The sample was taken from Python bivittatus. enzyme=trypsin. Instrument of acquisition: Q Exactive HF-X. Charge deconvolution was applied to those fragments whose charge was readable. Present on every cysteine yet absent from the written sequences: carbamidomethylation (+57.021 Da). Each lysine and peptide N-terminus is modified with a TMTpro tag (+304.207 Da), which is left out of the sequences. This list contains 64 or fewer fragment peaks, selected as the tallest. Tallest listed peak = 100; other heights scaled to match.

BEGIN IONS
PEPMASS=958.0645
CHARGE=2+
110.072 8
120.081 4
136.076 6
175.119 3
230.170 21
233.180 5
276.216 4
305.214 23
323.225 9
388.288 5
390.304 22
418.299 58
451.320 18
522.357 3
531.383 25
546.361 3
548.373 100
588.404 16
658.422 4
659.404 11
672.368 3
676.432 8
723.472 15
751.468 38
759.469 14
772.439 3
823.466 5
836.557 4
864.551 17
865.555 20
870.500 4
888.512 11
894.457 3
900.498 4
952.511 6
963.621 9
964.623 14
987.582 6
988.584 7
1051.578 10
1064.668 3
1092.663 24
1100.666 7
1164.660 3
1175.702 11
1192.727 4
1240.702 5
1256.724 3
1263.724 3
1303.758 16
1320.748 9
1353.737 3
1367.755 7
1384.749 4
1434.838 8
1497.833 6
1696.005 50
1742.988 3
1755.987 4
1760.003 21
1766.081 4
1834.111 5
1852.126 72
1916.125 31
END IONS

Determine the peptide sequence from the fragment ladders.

Neutral mass 1914.114 Da (precursor m/z 958.0645, 2+).

y series, C-terminal end first, starting from the mass of water plus a proton (19.018):
y1 451.320: +432.302 = K(+304.21)
y2 548.373: +97.053 = P
y3 676.432: +128.059 = Q
y4 823.466: +147.034 = M(+15.99)
y5 952.511: +129.045 = E
y6 1051.578: +99.067 = V
y7 1164.660: +113.082 = L/I
y9 1384.749: +220.089 = possibly G + Y (order not shown)
y10 1497.833: +113.084 = L/I
Difference between MH+ and the last y ion: 417.29 = L/I with the terminal +304.21

b series from the N-terminal end, starting value H+ (1.007):
b1 418.299: +417.292 = L/I with the terminal +304.21
b2 531.383: +113.084 = L/I
b3 588.404: +57.021 = G
b4 751.468: +163.064 = Y
b5 864.551: +113.083 = L/I
b6 963.621: +99.070 = V
b7 1092.663: +129.042 = E
b9 1367.755: +275.092 = possibly M(+15.99) + Q (order not shown)
Delta (MH+ - H2O - last b): 529.36 = possibly K(+304.21) + P (order not shown)

The matched peptide reads ILGYIVEM[Oxidation]QPK and has a calculated mass of 1914.115 Da. Telling L from I takes more than these masses.

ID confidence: very high, 99%
Assignments:
* 451.32 = y1 +K
* 548.37 = y2 +P
* 676.43 = y3 +Q
* 823.47 = y4 +M[Oxidation]
* 952.51 = y5 +E
* 1051.58 = y6 +V
* 1164.66 = y7 +I
* 1384.75 = y9 +GY
* 1497.83 = y10 +L
* 418.30 = b1 +I
* 531.38 = b2 +L
* 588.40 = b3 +G
* 751.47 = b4 +Y
* 864.55 = b5 +I
* 963.62 = b6 +V
* 1092.66 = b7 +E
* 1367.76 = b9 +M[Oxidation]Q
* 658.42 = y3-H2O
* 659.40 = y3-NH3
* 759.47 = y4-CH4SO
* 888.51 = y5-CH4SO
* 987.58 = y6-CH4SO
* 1100.67 = y7-CH4SO
* 1263.72 = y8-CH4SO
* 1320.75 = y9-CH4SO
* 1175.70 = b8-CH4SO
* 1303.76 = b9-CH4SO
* 390.30 = a1
* 723.47 = a4
* 836.56 = a5
* 1064.67 = a7
* 136.08 = imm(Y)
* 305.21 = cleaved tag
* 988.58 = y6-CH4SO isotope